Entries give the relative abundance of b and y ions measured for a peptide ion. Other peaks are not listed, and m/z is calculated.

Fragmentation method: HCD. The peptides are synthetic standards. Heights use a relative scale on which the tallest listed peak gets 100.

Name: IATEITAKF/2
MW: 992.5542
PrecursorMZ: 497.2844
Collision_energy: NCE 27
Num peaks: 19
166.086 15 y1+
185.128 50 b2+
286.176 7 b3+
294.181 13 y2+
354.700 1 y6++
365.218 8 y3+
405.224 11 y7++
414.745 2 b8++
415.219 8 b4+
440.742 1 y8++
466.266 21 y4+
528.303 3 b5+
579.350 27 y5+
629.350 1 b6+
700.388 2 b7+
708.393 19 y6+
809.440 100 y7+
828.483 2 b8+
880.477 55 y8+

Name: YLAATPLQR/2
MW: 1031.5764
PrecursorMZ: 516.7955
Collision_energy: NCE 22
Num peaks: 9
277.155 47 b2+
348.192 16 b3+
419.229 10 b4+
513.314 26 y4+
520.277 4 b5+
614.362 31 y5+
685.399 31 y6+
756.436 100 y7+
869.520 4 y8+

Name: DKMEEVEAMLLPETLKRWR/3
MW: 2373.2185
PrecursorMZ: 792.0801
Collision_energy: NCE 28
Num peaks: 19
175.119 10 y1+
244.129 31 b2+
375.170 23 b3+
430.267 4 y6++
504.212 11 b4+
543.314 12 y8++
599.856 4 y9++
633.255 9 b5+
656.398 7 y10++
721.919 13 y11++
732.323 10 b6+
757.437 35 y12++
821.958 50 y13++
861.366 3 b7+
871.493 58 y14++
936.014 52 y15++
1000.535 81 y16++
1066.056 100 y17++
1085.621 3 y8+

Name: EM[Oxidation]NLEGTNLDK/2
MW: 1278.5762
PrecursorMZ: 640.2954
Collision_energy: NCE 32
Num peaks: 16
147.113 13 y1+
262.140 35 y2+
277.085 25 b2+
375.224 18 y3+
391.128 16 b3+
445.235 1 y8++
489.267 20 y4+
504.212 6 b4+
575.774 1 y10++
590.314 13 y5+
633.255 1 b5+
647.336 100 y6+
776.378 86 y7+
889.463 21 y8+
905.367 1 b8+
1003.505 35 y9+

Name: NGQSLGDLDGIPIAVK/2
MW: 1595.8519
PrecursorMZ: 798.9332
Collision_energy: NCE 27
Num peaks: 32
147.113 7 y1+
172.072 5 b2+
246.181 7 y2+
300.130 32 b3+
317.218 17 y3+
387.162 15 b4+
430.302 2 y4+
500.246 6 b5+
527.355 100 y5+
557.268 2 b6+
605.856 1 y12++
640.439 2 y6+
649.372 1 y13++
672.295 4 b7+
697.461 19 y7+
713.401 4 y14++
741.912 1 y15++
785.379 2 b8+
812.488 21 y8+
900.406 3 b9+
925.572 16 y9+
957.427 3 b10+
1040.599 13 y10+
1070.511 8 b11+
1097.620 69 y11+
1167.564 1 b12+
1210.704 18 y12+
1280.648 1 b13+
1297.736 31 y13+
1351.685 1 b14+
1425.795 1 y14+
1450.754 1 b15+

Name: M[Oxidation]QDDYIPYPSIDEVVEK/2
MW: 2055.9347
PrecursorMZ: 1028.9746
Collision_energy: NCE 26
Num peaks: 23
147.113 1 y1+
276.101 9 b2+
276.155 2 y2+
375.224 2 y3+
391.128 6 b3+
474.292 1 y4+
506.155 13 b4+
603.335 2 y5+
638.327 1 y11++
669.218 34 b5+
782.303 30 b6+
831.446 1 y7+
879.355 1 b7+
918.478 1 y8+
1015.531 22 y9+
1042.419 3 b8+
1178.594 3 y10+
1275.647 100 y11+
1388.731 7 y12+
1551.794 1 y13+
1666.821 1 y14+
1781.794 1 b15+
1781.848 1 y15+

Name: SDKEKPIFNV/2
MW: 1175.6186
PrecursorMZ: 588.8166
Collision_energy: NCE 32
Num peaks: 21
118.086 19 y1+
203.066 31 b2+
232.129 94 y2+
331.161 27 b3+
359.218 3 y6++
379.198 26 y3+
399.721 16 b7++
460.204 86 b4+
473.256 48 b8++
487.787 32 y8++
530.277 29 b9++
545.301 4 y9++
588.299 56 b5+
589.334 100 y5+
685.352 17 b6+
717.429 33 y6+
798.436 74 b7+
846.472 41 y7+
945.504 90 b8+
974.567 24 y8+
1059.547 19 b9+

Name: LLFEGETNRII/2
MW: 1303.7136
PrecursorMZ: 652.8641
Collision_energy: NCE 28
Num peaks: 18
132.102 3 y1+
227.175 58 b2+
245.186 3 y2+
374.244 13 b3+
401.287 2 y3+
466.246 3 y8++
503.286 7 b4+
515.330 9 y4+
530.775 14 b9++
539.780 26 y9++
596.322 5 y10++
616.378 24 y5+
745.420 13 y6+
802.442 96 y7+
931.484 61 y8+
1060.542 11 b9+
1078.553 100 y9+
1191.637 9 y10+

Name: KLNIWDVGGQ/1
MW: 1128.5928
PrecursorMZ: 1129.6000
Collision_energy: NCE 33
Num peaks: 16
147.076 15 y1+
204.098 6 y2+
242.186 6 b2+
261.119 10 y3+
356.229 31 b3+
360.188 15 y4+
469.313 64 b4+
475.215 7 y5+
655.393 56 b5+
661.294 24 y6+
770.420 100 b6+
774.378 3 y7+
869.488 71 b7+
888.421 3 y8+
926.509 17 b8+
983.531 15 b9+

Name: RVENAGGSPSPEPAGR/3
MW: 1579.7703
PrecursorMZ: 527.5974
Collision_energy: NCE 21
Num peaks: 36
175.119 1 y1+
200.619 3 y4++
232.140 1 y2+
256.177 1 b2+
285.653 2 b5++
303.178 1 y3+
313.666 44 y6++
314.164 15 b6++
342.675 5 b7++
357.182 1 y7++
385.219 1 b3+
386.191 14 b8++
400.230 13 y4+
405.709 100 y8++
434.717 2 b9++
449.225 6 y9++
477.736 1 y10++
478.233 11 b10++
499.262 2 b4+
506.246 1 y11++
526.760 1 b11++
529.273 2 y5+
541.765 1 y12++
570.299 3 b5+
591.281 2 b12++
626.326 43 y6+
627.321 15 b6+
684.342 13 b7+
713.358 9 y7+
771.374 58 b8+
810.410 25 y8+
868.427 1 b9+
897.442 1 y9+
954.464 1 y10+
955.459 11 b10+
1181.555 1 b12+

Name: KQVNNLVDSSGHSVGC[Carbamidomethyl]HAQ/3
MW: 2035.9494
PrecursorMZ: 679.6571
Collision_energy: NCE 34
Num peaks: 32
147.076 100 y1+
218.114 19 y2+
257.161 20 b2+
258.105 18 y4++
349.203 13 b6++
355.172 23 y3+
356.229 19 b3+
448.196 5 y8++
515.203 7 y4+
563.738 12 y11++
572.225 29 y5+
584.315 22 b5+
621.252 5 y12++
640.323 12 b12++
683.839 15 b13++
697.399 20 b6+
758.325 38 y7+
761.884 12 b15++
796.468 6 b7+
841.371 8 y16++
841.899 53 b16++
890.905 8 y17++
895.384 10 y8+
910.429 8 b17++
911.495 18 b8+
945.947 8 b18++
952.405 12 y9+
954.935 6 y18++
1126.469 11 y11+
1142.580 12 b11+
1241.496 22 y12+
1340.565 10 y13+